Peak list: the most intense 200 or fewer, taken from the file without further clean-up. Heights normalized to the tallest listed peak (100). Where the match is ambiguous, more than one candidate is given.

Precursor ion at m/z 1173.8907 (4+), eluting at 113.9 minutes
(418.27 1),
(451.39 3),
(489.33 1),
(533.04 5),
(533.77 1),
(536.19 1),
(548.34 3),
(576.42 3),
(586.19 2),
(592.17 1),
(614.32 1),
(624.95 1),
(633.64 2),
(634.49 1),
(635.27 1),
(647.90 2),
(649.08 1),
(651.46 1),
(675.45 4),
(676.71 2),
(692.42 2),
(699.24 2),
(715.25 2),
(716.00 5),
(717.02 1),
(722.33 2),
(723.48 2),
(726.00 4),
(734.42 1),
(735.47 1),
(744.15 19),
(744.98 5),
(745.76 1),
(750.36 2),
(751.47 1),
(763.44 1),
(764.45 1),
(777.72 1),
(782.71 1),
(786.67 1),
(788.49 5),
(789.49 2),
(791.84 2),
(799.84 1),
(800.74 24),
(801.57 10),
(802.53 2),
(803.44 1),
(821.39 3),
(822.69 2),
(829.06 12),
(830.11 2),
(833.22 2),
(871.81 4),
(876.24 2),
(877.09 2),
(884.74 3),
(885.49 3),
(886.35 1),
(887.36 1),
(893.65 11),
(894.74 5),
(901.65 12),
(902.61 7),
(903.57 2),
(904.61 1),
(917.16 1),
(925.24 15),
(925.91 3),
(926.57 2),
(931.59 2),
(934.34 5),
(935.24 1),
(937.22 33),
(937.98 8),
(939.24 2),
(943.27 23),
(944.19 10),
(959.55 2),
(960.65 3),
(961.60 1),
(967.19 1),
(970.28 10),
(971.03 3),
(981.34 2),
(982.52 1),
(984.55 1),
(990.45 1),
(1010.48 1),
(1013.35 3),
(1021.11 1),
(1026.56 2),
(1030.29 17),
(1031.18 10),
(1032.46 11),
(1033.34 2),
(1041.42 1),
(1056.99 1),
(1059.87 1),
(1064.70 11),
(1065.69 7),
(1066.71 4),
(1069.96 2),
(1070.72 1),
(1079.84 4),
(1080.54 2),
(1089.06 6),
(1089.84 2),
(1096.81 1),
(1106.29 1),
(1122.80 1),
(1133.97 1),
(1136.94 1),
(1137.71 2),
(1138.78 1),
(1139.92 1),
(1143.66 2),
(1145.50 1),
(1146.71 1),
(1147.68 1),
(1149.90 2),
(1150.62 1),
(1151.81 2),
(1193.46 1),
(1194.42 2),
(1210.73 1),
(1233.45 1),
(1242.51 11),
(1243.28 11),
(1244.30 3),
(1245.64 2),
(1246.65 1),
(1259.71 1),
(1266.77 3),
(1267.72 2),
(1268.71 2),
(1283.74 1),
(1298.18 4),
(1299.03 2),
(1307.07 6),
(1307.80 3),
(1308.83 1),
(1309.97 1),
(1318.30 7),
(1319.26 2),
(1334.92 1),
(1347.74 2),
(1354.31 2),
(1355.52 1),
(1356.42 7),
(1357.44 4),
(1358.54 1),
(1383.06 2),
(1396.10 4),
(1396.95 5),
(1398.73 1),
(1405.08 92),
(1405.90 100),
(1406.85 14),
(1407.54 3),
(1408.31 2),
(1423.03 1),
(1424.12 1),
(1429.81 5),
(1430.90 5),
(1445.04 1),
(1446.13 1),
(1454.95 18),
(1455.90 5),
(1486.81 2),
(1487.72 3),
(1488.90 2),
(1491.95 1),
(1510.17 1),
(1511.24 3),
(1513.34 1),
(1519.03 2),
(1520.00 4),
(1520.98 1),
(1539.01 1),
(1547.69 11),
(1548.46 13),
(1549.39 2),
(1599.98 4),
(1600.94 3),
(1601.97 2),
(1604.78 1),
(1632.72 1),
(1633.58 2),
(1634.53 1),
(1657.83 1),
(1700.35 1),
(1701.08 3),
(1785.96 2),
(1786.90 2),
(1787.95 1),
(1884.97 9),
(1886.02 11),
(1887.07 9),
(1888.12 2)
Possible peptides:
#1 (tmtpro)-LASVLLYSDYGIGEVPVEPLDVPLPSTIRPAS(ph)PVAGSPK(tmtpro) | about even, 50%
#2 (tmtpro)-LASVLLYSDYGIGEVPVEPLDVPLPSTIRPASPVAGS(ph)PK(tmtpro) | about even, 45%
These differ only in where the modification sits.
Observed mass: 4691.534 Da
Peak identities for the first candidate: {"451.39": "y_1", "925.24": "y_15(2+)", "1030.29": "y_17(2+)", "1242.51": "y_21(2+)", "1405.08": "y_24(2+)", "937.22": "y_24(3+)", "970.28": "y_25(3+)", "1519.03": "y_26(2+)", "1547.69": "y_27(2+)", "576.42": "b_3", "788.49": "b_5", "901.65": "b_6", "1064.70": "b_7", "1266.77": "b_9", "1429.81": "b_10", "1486.81": "b_11", "744.15": "b_11(2+)", "1599.98": "b_12", "800.74": "b_12(2+)", "893.65": "b_14(2+)", "1884.97": "b_15", "943.27": "b_15(2+)", "789.49": "b_5+i", "902.61": "b_6+i", "1065.69": "b_7+i", "1267.72": "b_9+i", "1430.90": "b_10+i", "1600.94": "b_12+i", "1886.02": "b_15+i"}

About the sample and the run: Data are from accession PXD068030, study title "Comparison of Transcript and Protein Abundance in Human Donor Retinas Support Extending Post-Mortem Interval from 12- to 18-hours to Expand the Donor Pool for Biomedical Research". The specimen is from Homo sapiens. The sample: material: retina (macular punch inferior to fovea); mixed in multiplex: post-mortem interval 12 h and 18 h, 7 donors; fraction: high pH fraction 31% acetonitrile. The enzyme used for digestion was trypsin. Spectra were recorded on Orbitrap Eclipse using CID fragmentation. MS2 resolution: low (0.5 m/z tolerance).